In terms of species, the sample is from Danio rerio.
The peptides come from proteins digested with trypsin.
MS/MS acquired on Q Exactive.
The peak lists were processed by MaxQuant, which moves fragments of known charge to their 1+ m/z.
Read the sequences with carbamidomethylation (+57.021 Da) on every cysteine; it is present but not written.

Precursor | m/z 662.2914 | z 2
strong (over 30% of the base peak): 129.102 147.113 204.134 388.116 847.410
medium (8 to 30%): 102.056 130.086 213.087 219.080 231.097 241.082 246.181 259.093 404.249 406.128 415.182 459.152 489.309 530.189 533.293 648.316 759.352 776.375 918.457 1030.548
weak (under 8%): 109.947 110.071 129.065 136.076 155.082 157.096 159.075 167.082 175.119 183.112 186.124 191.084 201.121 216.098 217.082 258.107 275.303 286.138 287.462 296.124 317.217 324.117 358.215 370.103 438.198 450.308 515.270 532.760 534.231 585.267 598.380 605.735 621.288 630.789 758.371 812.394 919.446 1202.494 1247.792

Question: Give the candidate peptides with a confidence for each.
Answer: EEM(ox)AAQDESIGK
Probability: 99%

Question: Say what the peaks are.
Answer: {"a1": 102.056, "y1-H2O": 129.102, "y1-NH3": 130.086, "y1": 147.113, "int(SI-H2O)": 183.112, "y2-H2O": 186.124, "int(M(ox)A-CO)": 191.084, "int(SI)": 201.121, "y2": 204.134, "int(ES)": 217.082, "int(M(ox)A)": 219.080, "a2": 231.097, "b2-H2O": 241.082, "b2": 259.093, "y3": 317.217, "b3-H2O": 388.116, "y4": 404.249, "b3": 406.128, "b4-H2O": 459.152, "b5-H2O": 530.189, "y5": 533.293, "y6": 648.316, "y7-H2O": 758.371, "y7-NH3": 759.352, "y7": 776.375, "y8": 847.410, "y9": 918.457}

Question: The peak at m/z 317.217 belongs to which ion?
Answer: At m/z 317.217 the ion is y3, which denotes the last 3 residues (IGK), charge 1+.

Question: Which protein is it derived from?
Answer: Myosin heavy chain, fast skeletal muscle (myhz1.3, B8A569), residues 982 to 993; the same sequence is also encoded elsewhere (other genes: 2).